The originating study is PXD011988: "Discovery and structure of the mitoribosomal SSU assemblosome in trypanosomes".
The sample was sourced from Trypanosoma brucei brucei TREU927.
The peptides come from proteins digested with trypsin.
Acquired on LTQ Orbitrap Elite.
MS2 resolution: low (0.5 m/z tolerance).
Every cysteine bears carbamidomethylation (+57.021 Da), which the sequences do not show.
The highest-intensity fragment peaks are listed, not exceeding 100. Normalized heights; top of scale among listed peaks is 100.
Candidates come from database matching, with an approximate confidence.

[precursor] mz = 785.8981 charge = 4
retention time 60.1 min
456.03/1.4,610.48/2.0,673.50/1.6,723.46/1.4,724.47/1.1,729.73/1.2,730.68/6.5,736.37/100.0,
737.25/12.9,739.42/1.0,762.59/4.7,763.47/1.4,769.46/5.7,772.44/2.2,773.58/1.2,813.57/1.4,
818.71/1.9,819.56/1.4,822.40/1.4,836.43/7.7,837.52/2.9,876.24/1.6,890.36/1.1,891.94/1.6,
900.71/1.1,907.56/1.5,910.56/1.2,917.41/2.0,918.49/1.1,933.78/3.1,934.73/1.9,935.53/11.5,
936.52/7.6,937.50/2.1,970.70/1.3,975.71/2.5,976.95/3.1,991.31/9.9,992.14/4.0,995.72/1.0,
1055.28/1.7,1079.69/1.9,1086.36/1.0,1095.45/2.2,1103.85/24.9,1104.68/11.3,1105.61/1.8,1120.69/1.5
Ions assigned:
762.59 → y13^2
933.78 → y16^2 +DNL
991.31 → y17^2 +D
1103.85 → y19^2 +PQ
736.37 → y19^3
836.43 → b7
935.53 → b8 +V
917.41 → b8-H2O
837.52 → b7 iso1
918.49 → b8-H2O iso1
936.52 → b8 iso1
Candidate peptides:
* YPVESFIVPQDDNLSLQHFVSLHQEAK (prob. 90%)
Calculated monoisotopic mass: 3139.5615 Da; Share of listed intensity explained: 66%; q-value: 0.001; Protein: EngB-type G domain-containing protein (Tb11.01.8760, Q380Y8); Organism: Trypanosoma brucei; Measured neutral mass: 3139.563 Da